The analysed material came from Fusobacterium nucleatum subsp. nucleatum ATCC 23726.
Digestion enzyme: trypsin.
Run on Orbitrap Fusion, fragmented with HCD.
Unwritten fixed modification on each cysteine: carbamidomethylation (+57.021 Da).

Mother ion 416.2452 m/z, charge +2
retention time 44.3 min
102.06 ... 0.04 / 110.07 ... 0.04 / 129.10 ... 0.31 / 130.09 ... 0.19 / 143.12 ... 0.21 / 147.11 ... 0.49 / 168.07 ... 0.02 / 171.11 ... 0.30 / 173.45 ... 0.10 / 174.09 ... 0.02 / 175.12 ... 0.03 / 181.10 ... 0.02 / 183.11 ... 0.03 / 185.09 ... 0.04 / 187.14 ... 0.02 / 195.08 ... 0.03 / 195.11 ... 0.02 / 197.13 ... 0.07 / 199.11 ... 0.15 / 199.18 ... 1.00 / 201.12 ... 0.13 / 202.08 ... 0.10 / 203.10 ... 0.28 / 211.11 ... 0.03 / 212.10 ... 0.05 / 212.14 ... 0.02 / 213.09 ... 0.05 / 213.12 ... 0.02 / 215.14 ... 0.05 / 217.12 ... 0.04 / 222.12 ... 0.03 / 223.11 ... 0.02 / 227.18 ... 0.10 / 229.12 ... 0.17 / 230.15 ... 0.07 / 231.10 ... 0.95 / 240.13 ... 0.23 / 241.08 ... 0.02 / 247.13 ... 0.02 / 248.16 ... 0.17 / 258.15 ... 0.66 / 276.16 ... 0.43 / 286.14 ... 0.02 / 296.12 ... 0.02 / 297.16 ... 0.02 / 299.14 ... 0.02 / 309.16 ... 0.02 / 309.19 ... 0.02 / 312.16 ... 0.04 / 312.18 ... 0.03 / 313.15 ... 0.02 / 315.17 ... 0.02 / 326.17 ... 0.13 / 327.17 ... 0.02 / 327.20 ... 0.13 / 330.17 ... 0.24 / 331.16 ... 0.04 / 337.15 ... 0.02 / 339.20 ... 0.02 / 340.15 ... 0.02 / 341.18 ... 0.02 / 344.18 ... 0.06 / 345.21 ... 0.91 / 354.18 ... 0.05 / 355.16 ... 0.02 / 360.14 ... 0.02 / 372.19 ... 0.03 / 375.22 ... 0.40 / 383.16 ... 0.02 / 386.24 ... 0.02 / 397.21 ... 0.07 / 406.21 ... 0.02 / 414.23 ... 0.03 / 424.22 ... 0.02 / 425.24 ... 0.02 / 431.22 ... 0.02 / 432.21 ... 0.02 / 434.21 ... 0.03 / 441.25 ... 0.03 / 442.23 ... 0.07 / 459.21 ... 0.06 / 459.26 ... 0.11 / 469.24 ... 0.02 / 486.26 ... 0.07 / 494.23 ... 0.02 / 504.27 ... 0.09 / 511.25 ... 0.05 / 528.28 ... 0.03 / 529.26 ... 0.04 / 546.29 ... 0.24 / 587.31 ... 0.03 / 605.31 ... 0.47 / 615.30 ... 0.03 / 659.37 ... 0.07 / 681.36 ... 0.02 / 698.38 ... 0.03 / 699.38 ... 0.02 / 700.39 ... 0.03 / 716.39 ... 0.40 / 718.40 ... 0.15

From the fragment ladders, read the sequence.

With a charge of 2+, the precursor at m/z 416.2452 amounts to 830.476 Da as a neutral molecule.

Series: y; read from: C-terminus; start: water plus a proton (19.018):
y1 147.11: +128.09 = K
y2 276.16: +129.05 = E
y3 375.22: +99.06 = V
y4 504.27: +129.05 = E
y5 605.31: +101.04 = T
y6 718.40: +113.09 = L/I
Subtract the last y ion from the whole peptide (MH+): 113.08 = L/I

The match is LITEVEK (calculated mass 830.475 Da). The mass differences alone cannot distinguish L from I.

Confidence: 99%
Fragment assignments: y1 at 147.11 | y2 at 276.16 | y3 at 375.22 | y4 at 504.27 | y5 at 605.31 | y6 at 718.40 | b2 at 227.18 | y1-H2O at 129.10 | y1-NH3 at 130.09 | y2-H2O at 258.15 | y4-H2O at 486.26 | y5-H2O at 587.31 | y6-H2O at 700.39 | a2 at 199.18 | TEV-H2O internal at 312.16 | ITE-H2O internal at 326.17 | TEV internal at 330.17 | ITE internal at 344.18 | TEVE internal at 459.21 | Imm-E at 102.06
Another precursor seems to contribute: IGISNPTK (2+), giving b2 at 171.11 | y2 at 248.16 | y3 at 345.21 | y4 at 459.26 | y5 at 546.29 | y6 at 659.37 | y7 at 716.39